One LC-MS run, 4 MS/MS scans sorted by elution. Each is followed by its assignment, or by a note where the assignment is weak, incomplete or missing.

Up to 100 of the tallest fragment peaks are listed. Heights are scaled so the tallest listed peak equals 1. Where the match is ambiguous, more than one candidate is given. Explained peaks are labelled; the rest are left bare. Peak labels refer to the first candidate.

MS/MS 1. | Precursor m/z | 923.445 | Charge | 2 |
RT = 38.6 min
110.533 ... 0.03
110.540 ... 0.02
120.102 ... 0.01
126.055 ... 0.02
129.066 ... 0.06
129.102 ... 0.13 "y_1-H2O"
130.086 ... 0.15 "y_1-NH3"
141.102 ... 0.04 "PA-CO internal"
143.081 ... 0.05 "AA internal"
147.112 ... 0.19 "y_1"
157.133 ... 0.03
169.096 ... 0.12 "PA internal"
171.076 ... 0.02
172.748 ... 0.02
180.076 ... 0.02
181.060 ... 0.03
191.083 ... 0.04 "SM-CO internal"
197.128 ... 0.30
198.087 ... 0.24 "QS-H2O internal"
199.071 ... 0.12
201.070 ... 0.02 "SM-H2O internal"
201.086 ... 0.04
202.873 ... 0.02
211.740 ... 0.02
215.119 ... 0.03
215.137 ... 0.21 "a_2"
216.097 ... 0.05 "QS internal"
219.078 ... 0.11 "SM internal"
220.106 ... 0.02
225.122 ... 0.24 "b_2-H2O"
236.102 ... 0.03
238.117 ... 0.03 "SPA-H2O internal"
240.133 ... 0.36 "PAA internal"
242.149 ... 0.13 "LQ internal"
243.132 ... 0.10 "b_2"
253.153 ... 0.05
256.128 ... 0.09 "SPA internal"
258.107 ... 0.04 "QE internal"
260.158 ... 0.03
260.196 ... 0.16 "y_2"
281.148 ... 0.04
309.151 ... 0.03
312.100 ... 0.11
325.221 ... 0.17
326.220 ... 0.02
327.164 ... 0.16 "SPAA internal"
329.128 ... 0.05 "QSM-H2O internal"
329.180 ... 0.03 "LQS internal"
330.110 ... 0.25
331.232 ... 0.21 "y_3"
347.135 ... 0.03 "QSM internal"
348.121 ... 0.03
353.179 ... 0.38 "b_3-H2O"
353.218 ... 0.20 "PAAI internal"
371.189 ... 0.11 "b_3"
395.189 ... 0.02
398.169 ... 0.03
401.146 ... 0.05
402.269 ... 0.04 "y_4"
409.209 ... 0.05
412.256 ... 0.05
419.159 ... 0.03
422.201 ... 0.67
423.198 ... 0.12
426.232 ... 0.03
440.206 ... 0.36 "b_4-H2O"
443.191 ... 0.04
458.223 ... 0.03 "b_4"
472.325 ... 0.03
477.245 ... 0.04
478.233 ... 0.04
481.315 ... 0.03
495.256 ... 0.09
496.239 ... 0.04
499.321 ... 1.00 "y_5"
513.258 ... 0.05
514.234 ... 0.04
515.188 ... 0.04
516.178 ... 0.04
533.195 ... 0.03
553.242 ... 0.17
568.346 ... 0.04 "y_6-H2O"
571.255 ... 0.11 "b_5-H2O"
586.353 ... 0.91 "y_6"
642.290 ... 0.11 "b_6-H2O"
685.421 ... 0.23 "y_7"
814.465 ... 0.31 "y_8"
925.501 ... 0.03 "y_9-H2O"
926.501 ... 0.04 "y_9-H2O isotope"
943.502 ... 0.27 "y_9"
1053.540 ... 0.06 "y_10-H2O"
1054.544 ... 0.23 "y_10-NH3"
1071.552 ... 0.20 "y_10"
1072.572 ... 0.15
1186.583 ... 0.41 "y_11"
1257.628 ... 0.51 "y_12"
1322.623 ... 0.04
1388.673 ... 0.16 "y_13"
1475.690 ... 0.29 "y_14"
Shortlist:
1. ELQSMADQEQ[+0.9840]VSPAAIK (very high)
Intensity explained: 72%
Organism: Homo sapiens
Order taken from the database: E1-L2

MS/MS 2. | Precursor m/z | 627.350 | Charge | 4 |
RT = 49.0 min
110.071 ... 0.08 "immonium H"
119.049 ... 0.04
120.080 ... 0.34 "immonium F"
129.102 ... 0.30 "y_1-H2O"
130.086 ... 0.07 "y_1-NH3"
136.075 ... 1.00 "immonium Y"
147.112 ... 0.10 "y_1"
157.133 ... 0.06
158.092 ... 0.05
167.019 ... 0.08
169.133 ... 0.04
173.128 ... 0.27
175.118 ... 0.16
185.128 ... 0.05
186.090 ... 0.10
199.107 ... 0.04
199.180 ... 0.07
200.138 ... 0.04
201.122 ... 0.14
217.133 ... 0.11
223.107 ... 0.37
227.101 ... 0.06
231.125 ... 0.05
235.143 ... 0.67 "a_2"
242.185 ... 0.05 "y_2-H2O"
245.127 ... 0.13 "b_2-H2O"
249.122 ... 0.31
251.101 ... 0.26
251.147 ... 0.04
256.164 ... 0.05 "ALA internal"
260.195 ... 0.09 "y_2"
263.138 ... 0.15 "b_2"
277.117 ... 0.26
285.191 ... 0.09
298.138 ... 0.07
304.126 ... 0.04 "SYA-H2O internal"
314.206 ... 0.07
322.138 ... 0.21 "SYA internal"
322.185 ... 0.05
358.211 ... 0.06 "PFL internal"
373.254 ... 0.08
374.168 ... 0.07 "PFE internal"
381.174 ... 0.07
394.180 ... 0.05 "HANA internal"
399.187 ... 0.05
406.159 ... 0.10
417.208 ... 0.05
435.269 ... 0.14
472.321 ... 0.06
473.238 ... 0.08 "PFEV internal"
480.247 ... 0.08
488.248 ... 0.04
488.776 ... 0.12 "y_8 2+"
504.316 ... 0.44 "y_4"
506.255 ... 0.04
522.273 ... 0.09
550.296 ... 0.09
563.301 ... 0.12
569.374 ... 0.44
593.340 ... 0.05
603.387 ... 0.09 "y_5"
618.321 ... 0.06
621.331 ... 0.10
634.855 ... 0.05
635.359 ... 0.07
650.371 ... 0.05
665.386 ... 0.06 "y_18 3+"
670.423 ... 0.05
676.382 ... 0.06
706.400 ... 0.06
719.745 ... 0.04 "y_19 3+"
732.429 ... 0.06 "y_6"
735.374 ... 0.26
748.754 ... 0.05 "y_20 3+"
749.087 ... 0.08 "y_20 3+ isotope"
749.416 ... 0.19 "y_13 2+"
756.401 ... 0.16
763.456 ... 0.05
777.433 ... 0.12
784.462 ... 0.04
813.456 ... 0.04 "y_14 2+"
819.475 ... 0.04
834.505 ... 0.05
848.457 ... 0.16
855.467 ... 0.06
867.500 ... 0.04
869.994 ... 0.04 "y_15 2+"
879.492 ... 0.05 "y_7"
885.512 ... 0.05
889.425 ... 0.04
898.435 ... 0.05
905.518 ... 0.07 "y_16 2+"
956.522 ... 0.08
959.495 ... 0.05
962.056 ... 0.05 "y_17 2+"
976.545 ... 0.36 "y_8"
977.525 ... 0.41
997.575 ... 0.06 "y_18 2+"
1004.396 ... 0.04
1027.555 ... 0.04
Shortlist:
1. VYSYALALKHANAKPFEVPFLK (very high)
Intensity explained: 45%
Organism: Homo sapiens
Order taken from the database: V1-Y2, H10-K14, P19-F20

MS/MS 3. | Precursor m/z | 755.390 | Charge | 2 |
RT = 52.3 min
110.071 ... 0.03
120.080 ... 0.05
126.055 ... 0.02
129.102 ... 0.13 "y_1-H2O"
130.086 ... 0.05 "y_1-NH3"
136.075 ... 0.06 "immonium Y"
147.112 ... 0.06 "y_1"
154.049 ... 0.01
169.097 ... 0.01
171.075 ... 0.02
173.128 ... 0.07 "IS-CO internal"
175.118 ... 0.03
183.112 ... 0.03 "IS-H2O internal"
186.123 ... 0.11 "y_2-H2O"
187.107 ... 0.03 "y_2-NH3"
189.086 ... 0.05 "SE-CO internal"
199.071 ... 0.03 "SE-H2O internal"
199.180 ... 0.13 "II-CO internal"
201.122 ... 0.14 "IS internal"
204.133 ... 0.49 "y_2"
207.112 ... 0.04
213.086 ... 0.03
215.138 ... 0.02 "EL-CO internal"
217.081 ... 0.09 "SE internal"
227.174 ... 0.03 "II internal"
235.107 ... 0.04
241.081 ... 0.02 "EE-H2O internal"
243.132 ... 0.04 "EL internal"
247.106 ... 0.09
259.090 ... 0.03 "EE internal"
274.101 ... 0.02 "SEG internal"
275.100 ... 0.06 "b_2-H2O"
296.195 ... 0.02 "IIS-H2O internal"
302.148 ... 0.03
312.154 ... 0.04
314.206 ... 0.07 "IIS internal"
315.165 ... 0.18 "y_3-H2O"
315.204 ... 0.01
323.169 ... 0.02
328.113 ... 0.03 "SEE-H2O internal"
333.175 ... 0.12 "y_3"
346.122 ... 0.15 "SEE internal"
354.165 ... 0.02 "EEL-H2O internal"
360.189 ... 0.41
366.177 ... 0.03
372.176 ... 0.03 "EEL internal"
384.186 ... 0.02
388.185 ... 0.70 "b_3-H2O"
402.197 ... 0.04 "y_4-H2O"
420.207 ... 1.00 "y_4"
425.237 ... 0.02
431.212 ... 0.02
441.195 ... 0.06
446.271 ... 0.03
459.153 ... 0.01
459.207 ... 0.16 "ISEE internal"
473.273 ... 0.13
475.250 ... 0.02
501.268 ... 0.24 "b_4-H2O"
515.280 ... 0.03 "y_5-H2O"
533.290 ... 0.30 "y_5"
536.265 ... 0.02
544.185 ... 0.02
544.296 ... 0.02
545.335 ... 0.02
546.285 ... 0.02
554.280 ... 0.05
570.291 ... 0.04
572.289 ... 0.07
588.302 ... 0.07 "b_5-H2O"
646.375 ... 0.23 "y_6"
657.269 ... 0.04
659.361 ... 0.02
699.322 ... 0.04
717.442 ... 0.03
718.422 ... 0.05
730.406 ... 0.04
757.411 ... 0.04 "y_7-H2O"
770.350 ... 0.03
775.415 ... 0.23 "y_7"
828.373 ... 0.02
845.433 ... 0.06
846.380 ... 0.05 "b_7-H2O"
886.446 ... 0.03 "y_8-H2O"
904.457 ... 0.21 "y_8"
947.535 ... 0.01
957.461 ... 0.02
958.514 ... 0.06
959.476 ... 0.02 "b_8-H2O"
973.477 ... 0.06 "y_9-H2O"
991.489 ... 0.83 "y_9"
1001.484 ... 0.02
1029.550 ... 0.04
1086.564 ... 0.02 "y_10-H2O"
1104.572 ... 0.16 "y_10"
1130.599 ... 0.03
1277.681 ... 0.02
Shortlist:
1. Q[+0.9840]YIISEELISEGK (moderate)
2. QYIISEELISEGK with an M+1 precursor (very low)
Organism: Homo sapiens
Looks chimeric with: YAFTALDALADGGVK/2 at m/z 756.39, with b_2 235.107, y_5 475.250, y_6 546.285, y_8 730.406, y_9 845.433, y_10 958.514, y_11 1029.550, y_12 1130.599

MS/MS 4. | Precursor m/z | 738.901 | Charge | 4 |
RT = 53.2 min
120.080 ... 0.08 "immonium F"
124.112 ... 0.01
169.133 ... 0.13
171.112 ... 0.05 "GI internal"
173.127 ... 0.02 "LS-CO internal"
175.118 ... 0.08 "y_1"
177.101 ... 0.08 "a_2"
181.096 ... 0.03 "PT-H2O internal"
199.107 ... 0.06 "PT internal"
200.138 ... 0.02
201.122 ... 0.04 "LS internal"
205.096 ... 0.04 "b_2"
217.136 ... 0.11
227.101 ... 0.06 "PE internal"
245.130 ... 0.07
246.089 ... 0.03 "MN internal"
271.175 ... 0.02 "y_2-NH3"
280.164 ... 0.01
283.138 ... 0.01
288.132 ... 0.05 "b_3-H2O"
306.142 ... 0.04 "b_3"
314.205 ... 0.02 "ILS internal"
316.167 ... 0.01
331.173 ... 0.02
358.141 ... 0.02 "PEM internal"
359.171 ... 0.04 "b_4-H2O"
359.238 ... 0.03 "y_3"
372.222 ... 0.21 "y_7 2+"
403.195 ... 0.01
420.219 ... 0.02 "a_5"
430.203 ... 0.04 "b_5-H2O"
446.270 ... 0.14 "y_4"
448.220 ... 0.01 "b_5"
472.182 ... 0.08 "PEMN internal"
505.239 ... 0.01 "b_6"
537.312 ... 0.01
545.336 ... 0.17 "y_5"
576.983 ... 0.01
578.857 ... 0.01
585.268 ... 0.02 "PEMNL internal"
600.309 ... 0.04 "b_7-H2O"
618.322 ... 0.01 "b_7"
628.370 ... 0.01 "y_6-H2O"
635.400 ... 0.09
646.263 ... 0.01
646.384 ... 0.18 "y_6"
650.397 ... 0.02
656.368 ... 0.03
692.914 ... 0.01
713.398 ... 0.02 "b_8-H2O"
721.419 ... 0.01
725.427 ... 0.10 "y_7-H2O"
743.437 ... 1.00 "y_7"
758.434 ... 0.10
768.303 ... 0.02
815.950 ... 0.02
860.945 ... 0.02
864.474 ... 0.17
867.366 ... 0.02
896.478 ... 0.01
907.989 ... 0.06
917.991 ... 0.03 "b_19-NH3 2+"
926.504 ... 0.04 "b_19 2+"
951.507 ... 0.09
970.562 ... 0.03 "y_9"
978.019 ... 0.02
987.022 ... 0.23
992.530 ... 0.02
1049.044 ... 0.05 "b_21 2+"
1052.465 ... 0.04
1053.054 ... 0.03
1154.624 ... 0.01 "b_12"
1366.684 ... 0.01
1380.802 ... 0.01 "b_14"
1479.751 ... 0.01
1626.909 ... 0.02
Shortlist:
1. GFTAAGILSAHKIIASSPEMNLPTVSALR (very high)
Intensity explained: 67%
Organism: Homo sapiens
Order taken from the database: G1-F2, L8-K12, A15-E19, A27-L28

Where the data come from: In terms of species, the sample is from Homo sapiens. The proteins underwent trypsin digestion. Precursors were fragmented using HCD.